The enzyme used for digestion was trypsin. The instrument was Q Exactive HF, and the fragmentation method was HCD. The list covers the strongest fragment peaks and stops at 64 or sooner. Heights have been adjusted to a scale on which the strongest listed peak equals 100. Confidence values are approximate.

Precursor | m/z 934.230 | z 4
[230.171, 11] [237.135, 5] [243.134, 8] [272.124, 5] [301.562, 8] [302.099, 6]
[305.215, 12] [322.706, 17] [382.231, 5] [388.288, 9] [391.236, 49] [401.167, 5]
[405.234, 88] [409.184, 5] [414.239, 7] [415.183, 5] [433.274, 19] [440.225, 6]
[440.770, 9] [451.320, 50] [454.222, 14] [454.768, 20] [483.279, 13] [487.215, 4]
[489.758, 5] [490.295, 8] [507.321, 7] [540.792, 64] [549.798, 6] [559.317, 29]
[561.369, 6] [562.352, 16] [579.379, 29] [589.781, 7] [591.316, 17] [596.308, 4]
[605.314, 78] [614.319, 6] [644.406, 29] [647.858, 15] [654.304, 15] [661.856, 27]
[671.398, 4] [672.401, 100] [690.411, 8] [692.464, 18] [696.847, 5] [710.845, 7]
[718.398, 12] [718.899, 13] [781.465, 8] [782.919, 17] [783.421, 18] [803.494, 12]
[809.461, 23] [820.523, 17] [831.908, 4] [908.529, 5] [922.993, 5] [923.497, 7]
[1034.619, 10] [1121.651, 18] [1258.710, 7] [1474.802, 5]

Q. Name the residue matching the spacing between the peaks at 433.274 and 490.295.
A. gap=57.021; residue=glycine (G); residue mass=57.021

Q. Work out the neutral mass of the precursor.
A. 3732.891 Da, which is the difference m/z − 1.00728 multiplied by 4.

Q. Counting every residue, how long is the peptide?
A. 28 residues in total.

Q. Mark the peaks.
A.
ion	m/z
y1	451.320
y2	579.379
y3	692.464
y4	820.523
y6	1034.619
y7	1121.651
y8	1258.710
y14++	922.993
b1	433.274
b2	490.295
b5++	454.222
b8++	589.781
b9++	654.304
b10++	710.845
b12++	831.908
y2-H2O	561.369
y2-NH3	562.352
y4-NH3	803.494
b3-H3PO4	559.317
b4-H3PO4	672.401
b5-H3PO4	809.461
b5-H3PO4++	405.234
b6-H3PO4	908.529
b6-H3PO4++	454.768
b7-H3PO4++	483.279
b8-H3PO4++	540.792
b9-H3PO4++	605.314
b10-H3PO4++	661.856
b11-H3PO4++	718.398
b12-H3PO4++	782.919
internal HV	237.135
internal EI	243.134
internal VGD	272.124
internal GDE	302.099
internal VGDE	401.167
internal HVGD	409.184
internal GDEI	415.183
intact tag	305.215
b11-H3PO4++ isotope	718.899
b12-H3PO4++ isotope	783.421
y14++ isotope	923.497

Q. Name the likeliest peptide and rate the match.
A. [+304.2071]-QGS[+79.9663]LHVGDEILEINGTNVTNHSVDQLQK[+304.2071]
P(correct): 99%

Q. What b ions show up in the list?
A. b1, b2, b5, b8, b9, b10 and b12.

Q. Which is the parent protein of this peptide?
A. 55 kDa erythrocyte membrane protein (Mpp1, P70290), residues 108 to 135.

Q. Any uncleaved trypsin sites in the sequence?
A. No site was missed.

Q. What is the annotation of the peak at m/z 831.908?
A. You are looking at b12++ at m/z 831.908, which corresponds to the first 12 residues (QGSLHVGDEILE), charge 2+.